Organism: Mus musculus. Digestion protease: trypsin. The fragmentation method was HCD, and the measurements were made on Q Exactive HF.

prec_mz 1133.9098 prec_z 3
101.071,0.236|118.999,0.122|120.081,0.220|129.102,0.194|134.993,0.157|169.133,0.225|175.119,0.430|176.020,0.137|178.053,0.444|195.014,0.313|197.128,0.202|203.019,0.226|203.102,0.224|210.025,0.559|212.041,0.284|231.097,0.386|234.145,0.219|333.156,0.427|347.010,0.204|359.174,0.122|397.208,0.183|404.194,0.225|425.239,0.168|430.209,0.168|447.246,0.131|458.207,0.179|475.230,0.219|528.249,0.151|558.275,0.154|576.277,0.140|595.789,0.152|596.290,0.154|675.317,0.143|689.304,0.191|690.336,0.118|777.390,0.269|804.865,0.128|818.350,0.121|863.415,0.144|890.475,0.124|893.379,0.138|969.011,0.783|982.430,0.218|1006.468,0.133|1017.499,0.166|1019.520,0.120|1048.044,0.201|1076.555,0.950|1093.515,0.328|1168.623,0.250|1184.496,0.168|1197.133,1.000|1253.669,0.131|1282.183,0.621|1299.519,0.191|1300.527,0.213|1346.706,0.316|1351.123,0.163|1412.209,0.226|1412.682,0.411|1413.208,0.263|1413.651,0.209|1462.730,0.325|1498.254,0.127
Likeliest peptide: FGQAATMEGIGAIGGTPPAFNRPAPGAEFAPNKR selected as M+1
Estimated confidence: 0.90
Molecular formula: C151H232N44O44S
Theoretical neutral mass: 3397.6990 Da
Measured neutral mass: 3398.708 Da (M+1 peak)
Order taken from the database: F1-Q3, A12-I13, G15-T16, P17-K33
Fragment assignments: 1197.133 = y24++, 1076.555 = y21++, 969.011 = y18++, 1282.183 = y26++, 175.119 = y1, 333.156 = b3, 1462.730 = y29++, 1346.706 = y27++, 1168.623 = y23++, 101.071 = Imm-Q, 1412.209 = y28++, 404.194 = b4, 120.081 = Imm-F, 475.230 = b5, 1048.044 = y20++, 689.304 = b7-H2O, 458.207 = b5-NH3, 430.209 = internal PAFN, 576.277 = b6, 893.379 = b9, 1006.468 = b10, 1253.669 = y25++, 1498.254 = y30++, 818.350 = b8-H2O